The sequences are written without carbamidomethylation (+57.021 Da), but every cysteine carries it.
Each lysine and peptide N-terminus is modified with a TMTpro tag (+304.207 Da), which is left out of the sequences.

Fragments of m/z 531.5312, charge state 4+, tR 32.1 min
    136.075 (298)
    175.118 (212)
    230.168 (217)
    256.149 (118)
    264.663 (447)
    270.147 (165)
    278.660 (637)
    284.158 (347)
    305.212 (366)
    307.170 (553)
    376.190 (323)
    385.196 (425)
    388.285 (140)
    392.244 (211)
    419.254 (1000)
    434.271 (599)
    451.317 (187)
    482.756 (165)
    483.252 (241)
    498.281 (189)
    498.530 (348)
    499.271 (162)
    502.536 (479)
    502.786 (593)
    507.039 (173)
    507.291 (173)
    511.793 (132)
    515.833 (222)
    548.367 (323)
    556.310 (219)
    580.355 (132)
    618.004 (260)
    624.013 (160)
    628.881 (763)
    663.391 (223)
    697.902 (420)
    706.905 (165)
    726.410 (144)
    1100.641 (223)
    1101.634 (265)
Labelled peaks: 451.317: y1, 548.367: y2, 515.833: y6 2+, 580.355: y7 2+, 628.881: y8 2+, 419.254: b1, 556.310: b2, 278.660: b2 2+, 307.170: b3 2+, 663.391: y9-H3PO4 2+, 706.905: y10-H3PO4 2+, 270.147: b2-NH3 2+, 385.196: b5-H3PO4 2+, 507.039: prec-H3PO4 4+, 305.212: whole tag, 507.291: prec-H3PO4 4+ isotope
Candidates, best first:
  NHGSS[+79.9663]PEQVVRPK 95%
Modified residues: phosphorylation on S5 | Formula: C76[13C]14H150N23[15N]4O29P | Calculated monoisotopic mass: 2122.1181 Da | Intensity explained: 46% | Cleavages seen: 8 of 12 | Protein match: E3 ubiquitin-protein ligase Praja-2 (PJA2, O43164) | Taxon: Homo sapiens | Neutral mass: 2122.096 Da

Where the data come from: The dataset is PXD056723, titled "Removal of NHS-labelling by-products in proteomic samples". Species listed for the study: Homo sapiens and Bos taurus. The digestion used trypsin. Peptides were fragmented with HCD and the spectra were recorded on Orbitrap Ascend.